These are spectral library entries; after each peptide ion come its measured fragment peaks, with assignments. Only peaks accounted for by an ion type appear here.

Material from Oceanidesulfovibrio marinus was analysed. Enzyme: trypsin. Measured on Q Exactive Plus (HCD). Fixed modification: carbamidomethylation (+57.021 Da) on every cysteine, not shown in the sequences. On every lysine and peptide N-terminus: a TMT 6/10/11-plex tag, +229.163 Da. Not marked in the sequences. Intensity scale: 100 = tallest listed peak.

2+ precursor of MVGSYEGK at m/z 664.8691
230.170 / 100 whole tag
333.215 / 11 a1
361.210 / 40 b1
376.275 / 42 y1
432.282 / 5 a2
433.298 / 24 y2
460.280 / 14 b2
562.338 / 8 y3
604.332 / 14 b4
655.860 / 5 prec-H2O^2
725.407 / 8 y4
869.457 / 25 y6
896.436 / 8 b6
968.525 / 21 y7
Probability: 0.99

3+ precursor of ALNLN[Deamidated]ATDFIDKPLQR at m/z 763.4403
120.081 / 18 imm F
158.092 / 7 y1-NH3
175.119 / 49 y1
230.170 / 51 whole tag
301.207 / 14 b1
414.290 / 6 b2
435.789 / 100 y5^2
513.314 / 13 y4
528.334 / 9 b3
623.379 / 30 y8^2
756.445 / 23 b5
766.934 / 15 y11^2
870.567 / 6 y5
888.502 / 12 b12^2
985.598 / 5 y6
1043.558 / 17 b8
1057.589 / 9 b15^2
1418.738 / 14 b11
Probability: 0.95

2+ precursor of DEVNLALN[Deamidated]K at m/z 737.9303
230.170 / 100 whole tag
345.196 / 55 b1
376.275 / 91 y1
446.245 / 8 a2
474.240 / 25 b2
491.302 / 13 y2
573.307 / 16 b3
604.385 / 15 y3
675.422 / 17 y4
687.351 / 16 b4
728.923 / 15 prec-H2O^2
729.419 / 16 prec-NH3^2
800.431 / 12 b5
871.470 / 19 b6
902.549 / 10 y6
984.558 / 7 b7
1001.611 / 7 y7
1099.584 / 25 b8
Probability: 0.99